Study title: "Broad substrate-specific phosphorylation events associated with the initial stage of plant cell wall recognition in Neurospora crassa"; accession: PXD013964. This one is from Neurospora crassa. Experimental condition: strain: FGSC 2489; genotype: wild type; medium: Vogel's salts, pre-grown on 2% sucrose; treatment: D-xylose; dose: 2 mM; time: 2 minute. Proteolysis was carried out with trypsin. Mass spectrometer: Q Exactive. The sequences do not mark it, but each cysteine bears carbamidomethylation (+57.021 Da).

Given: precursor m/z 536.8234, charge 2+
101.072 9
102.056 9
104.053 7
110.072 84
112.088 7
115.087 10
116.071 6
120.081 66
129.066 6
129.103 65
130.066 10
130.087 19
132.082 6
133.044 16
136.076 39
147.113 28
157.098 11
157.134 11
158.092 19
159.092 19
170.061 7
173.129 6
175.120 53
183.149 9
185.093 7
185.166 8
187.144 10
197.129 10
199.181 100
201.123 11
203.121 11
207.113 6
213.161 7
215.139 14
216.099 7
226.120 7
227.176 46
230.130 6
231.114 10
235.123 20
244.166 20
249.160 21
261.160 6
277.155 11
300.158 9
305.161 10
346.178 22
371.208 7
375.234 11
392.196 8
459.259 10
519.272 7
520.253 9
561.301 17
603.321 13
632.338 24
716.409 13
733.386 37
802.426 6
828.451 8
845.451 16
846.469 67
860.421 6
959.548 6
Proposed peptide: IILTAGESLR
Chance of being right: 99%
Alternatives: none close
PTMs: none; Calculated monoisotopic mass: 1071.6288 Da; Share of listed intensity explained: 34%; Backbone bonds with an ion: 7 of 9; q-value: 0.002; Protein match: Probable methionine--tRNA ligase, mitochondrial (93G11.130, Q9C2H9); Location: 524-533; Species: Neurospora crassa; Residues whose order the peaks leave open: G6-E7, S8-L9
What each peak is: {"102.056": "immonium E", "112.088": "immonium R-NH3", "158.092": "y1-NH3", "175.120": "y1", "199.181": "a2", "227.176": "b2", "375.234": "y3", "561.301": "y5", "632.338": "y6", "733.386": "y7", "846.469": "y8", "959.548": "y9"}